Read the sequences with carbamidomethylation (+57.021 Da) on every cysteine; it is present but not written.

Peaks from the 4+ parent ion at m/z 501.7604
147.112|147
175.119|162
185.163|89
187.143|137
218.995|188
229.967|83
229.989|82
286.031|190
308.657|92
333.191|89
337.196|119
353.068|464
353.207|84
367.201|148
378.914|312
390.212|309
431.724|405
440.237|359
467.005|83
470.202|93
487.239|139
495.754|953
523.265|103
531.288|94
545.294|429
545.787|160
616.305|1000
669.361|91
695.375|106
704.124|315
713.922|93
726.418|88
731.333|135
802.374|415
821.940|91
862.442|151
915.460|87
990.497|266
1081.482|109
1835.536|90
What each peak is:
- y1, 147.11
- y2, 333.19
- y3, 390.21
- y5, 616.31
- y5 2+, 308.66
- y6, 731.33
- y7, 802.37
- y8, 915.46
- b3, 337.20
- b5, 523.27
- b7 2+, 367.20
- b8, 862.44
- b8 2+, 431.72
- b9, 990.50
- b9 2+, 495.75
- b10 2+, 545.29
- b9-NH3 2+, 487.24
- PEGW internal, 470.20
Leading candidate: KAHEGPLEQVLADPEGWK 0.99
Formula: C90H138N24O28 | Precursor mass error: +0.6 ppm | Intensity explained: 59% | Bond coverage: 12 of 17 | Protein: Uncharacterized protein (TGGT1_275650, A0A125YZ25) | Position in protein: 380-397 | Taxon: Toxoplasma gondii | Precursor neutral mass: 2003.012 Da

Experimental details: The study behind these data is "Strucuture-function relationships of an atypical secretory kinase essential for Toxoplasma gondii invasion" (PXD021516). This one is from Toxoplasma gondii GT1. Cleavage enzyme: trypsin. The instrument in this experiment was Q Exactive Plus.